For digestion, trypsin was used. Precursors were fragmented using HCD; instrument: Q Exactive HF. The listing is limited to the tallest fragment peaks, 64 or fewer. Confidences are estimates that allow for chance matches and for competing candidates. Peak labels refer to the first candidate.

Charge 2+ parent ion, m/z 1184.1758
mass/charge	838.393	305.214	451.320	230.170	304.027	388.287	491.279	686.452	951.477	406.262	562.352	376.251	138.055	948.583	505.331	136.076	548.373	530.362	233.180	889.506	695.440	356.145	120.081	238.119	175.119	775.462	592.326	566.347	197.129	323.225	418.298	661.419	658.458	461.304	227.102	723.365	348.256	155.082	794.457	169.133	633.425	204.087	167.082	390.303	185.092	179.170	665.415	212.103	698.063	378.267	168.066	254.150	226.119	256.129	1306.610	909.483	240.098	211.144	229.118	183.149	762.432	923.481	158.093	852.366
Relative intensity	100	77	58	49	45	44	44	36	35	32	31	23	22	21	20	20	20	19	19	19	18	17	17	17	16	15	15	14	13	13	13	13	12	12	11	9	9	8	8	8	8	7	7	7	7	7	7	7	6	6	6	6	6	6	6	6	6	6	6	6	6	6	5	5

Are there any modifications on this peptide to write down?
Modified: yes (a TMTpro tag on the N-terminus and a TMTpro tag on K16).

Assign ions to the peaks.
451.320  y1
566.347  y2
665.415  y3
794.457  y4
909.483  y5
406.262  b1
505.331  b2
562.352  b3
661.419  b4
775.462  b5
889.506  b6
378.267  a1
633.425  a4
120.081  immonium F
305.214  cleaved tag

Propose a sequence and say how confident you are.
(+304.21)-TVGVNNPVFLLDEVDK(+304.21)
Chance of being right: 99%
Alternative assignments: none close

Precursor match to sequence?
The error is +1.2 ppm relative to the theoretical m/z of 1184.1744.

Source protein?
Lon protease homolog 2, peroxisomal (Lonp2, Q3MIB4), residues 431 to 446 (shared; other genes: 1).

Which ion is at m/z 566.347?
The annotation at m/z 566.347 is y2, which stands for the last 2 residues (DK), charge 1+.